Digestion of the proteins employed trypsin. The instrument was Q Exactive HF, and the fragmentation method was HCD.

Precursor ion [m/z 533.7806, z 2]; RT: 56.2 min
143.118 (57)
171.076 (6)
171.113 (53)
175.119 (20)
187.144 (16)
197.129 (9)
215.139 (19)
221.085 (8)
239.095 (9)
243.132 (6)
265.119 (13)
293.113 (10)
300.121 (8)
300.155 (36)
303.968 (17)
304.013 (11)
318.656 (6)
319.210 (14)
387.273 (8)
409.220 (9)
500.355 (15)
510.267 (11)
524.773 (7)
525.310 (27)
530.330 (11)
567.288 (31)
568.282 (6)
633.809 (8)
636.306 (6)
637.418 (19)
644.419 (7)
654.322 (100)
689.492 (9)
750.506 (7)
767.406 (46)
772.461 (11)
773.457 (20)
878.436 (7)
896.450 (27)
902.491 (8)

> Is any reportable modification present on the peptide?
No, nothing to report.

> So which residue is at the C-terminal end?
Arginine (R).

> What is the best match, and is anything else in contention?
GLEISGTFSR (prob. 0.99)

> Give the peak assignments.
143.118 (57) [a2]
171.076 (6) [none]
171.113 (53) [b2]
175.119 (20) [y1]
187.144 (16) [none]
197.129 (9) [none]
215.139 (19) [internal-LE-28]
221.085 (8) [none]
239.095 (9) [none]
243.132 (6) [internal-LE]
265.119 (13) [none]
293.113 (10) [none]
300.121 (8) [none]
300.155 (36) [b3]
303.968 (17) [none]
304.013 (11) [none]
318.656 (6) [y6-18(2+)]
319.210 (14) [none]
387.273 (8) [none]
409.220 (9) [y3]
500.355 (15) [none]
510.267 (11) [y4]
524.773 (7) [p-18(2+)]
525.310 (27) [none]
530.330 (11) [none]
567.288 (31) [y5]
568.282 (6) [none]
633.809 (8) [none]
636.306 (6) [y6-18]
637.418 (19) [none]
644.419 (7) [none]
654.322 (100) [y6]
689.492 (9) [none]
750.506 (7) [none]
767.406 (46) [y7]
772.461 (11) [none]
773.457 (20) [none]
878.436 (7) [y8-18]
896.450 (27) [y8]
902.491 (8) [none]

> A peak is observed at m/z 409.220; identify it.
Ion y3 is the peak at m/z 409.220: the last 3 residues (FSR), charge 1+.